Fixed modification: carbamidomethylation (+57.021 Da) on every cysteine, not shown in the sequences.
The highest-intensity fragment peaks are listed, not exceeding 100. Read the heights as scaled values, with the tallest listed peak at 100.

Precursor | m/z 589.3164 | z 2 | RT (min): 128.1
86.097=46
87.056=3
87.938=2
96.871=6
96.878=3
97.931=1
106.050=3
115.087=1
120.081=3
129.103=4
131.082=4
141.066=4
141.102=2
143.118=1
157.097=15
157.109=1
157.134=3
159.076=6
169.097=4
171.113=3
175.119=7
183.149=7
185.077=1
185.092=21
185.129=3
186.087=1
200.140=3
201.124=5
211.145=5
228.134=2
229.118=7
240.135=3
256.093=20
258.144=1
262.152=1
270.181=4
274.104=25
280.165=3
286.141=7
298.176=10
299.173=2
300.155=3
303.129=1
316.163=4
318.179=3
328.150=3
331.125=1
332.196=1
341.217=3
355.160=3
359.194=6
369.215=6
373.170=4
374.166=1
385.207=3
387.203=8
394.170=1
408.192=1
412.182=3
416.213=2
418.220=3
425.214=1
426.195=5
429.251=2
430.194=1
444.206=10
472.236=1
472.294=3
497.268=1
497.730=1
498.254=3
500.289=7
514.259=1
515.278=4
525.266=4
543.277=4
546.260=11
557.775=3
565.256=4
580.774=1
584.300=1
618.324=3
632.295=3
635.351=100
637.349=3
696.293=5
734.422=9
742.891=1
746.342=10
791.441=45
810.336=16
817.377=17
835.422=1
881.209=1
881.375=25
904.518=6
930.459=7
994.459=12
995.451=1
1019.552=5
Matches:
1. ASDLGVPLYSR - near certain
PTMs: none
Formula: C52H84N14O17
Monoisotopic mass: 1176.6139 Da
Bond coverage: 8 of 10
Precursor neutral mass: 1176.618 Da
Specificity: one end was not made by the enzyme
Residues the ladder does not order: A1-S2, P7-L8
Annotated peaks:
ion	m/z
imm L/I	86.097
internal-GV-CO	129.103
a2	131.082
b2-H2O	141.066
internal-LG-CO	143.118
internal-GV	157.097
y1-H2O	157.109
b2	159.076
internal-LG	171.113
y1	175.119
internal-PL-CO	183.149
internal-DL-CO	201.124
internal-PL	211.145
internal-DL	229.118
b3-H2O	256.093
y2	262.152
internal-LGV	270.181
b3	274.104
internal-DLG	286.141
y5++	318.179
internal-SDLG	373.170
internal-DLGV	385.207
a5	416.213
y3	425.214
b5-H2O	426.195
b5	444.206
b6-H2O	525.266
b6	543.277
y5-NH3	618.324
y5	635.351
y6	734.422
y7	791.441
y8	904.518
y9	1019.552

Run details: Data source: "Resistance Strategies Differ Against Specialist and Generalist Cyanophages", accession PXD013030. Sample conditions: organism: Synechococcus; treatment: cyanophage infection. The peptides result from digestion with trypsin. Fragment spectra were generated by HCD and measured on Q Exactive.